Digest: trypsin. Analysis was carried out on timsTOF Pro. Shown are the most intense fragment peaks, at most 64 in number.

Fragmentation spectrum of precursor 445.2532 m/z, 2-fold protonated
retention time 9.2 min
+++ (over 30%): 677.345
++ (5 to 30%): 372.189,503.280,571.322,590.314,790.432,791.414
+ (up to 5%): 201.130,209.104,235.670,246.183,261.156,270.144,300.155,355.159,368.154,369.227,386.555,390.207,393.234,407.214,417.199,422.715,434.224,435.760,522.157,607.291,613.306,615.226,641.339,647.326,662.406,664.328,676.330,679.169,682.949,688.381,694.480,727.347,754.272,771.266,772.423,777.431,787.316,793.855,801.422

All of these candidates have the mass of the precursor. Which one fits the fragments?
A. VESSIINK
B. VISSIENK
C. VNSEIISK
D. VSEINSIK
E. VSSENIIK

Best fit: B
Ion types: b and y; matched: 2 for A, 5 for B, 1 for C, 1 for D and 1 for E.

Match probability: 98%
Peaks accounted for: 261.156 = y2+ | 372.189 = y3-H2O+ | 417.199 = int SSIE | 503.280 = y4+ | 590.314 = y5+ | 677.345 = y6+ | 772.423 = y7-H2O+ | 790.432 = y7+